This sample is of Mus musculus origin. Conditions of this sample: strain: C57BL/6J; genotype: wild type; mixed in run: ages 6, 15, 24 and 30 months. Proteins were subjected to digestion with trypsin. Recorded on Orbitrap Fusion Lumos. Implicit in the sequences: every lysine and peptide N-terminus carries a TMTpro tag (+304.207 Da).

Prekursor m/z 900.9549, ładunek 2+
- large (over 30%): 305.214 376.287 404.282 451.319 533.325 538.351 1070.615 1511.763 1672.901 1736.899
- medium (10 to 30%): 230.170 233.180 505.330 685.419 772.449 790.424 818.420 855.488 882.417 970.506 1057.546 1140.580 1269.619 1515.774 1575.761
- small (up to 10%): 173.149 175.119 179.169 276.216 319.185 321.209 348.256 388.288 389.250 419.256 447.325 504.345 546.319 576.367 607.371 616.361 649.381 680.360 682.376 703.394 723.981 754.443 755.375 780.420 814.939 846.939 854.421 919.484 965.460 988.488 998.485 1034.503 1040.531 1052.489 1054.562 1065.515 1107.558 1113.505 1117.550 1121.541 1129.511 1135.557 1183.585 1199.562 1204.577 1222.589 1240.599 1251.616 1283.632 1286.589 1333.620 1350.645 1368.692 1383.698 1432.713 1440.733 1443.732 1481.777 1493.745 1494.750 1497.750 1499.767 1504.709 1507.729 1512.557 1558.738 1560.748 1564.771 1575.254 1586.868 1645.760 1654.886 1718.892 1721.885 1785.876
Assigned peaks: 305.214 is tag ion | 376.287 is a_1 | 404.282 is b_1 | 451.319 is y_1 | 505.330 is a_2 | 533.325 is b_2 | 538.351 is y_2 | 616.361 is b_3-CH4SO | 680.360 is b_3 | 685.419 is y_3 | 703.394 is b_4-CH4SO | 754.443 is y_4-H2O | 772.449 is y_4 | 818.420 is b_5-CH4SO | 854.421 is a_5 | 855.488 is y_5-CH4SO | 882.417 is b_5 | 919.484 is y_5 | 965.460 is b_6-CH4SO | 1034.503 is y_6 | 1052.489 is b_7-CH4SO | 1057.546 is y_7-CH4SO | 1121.541 is y_7 | 1199.562 is b_8-CH4SO | 1204.577 is y_8-CH4SO | 1286.589 is b_9-CH4SO | 1333.620 is y_9-CH4SO
Peptide call: VEM[Oxidation]SDM[Oxidation]SFSK, probability 99%
Mods: oxidation on M3 and oxidation on M6 | Chemical formula: C64[13C]14H127N13[15N]4O26S2 | Calculated mass: 1799.8931 Da | Share of listed intensity explained: 43% | Backbone bonds with an ion: 9 of 9 | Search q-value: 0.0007 | Protein's organism: Mus musculus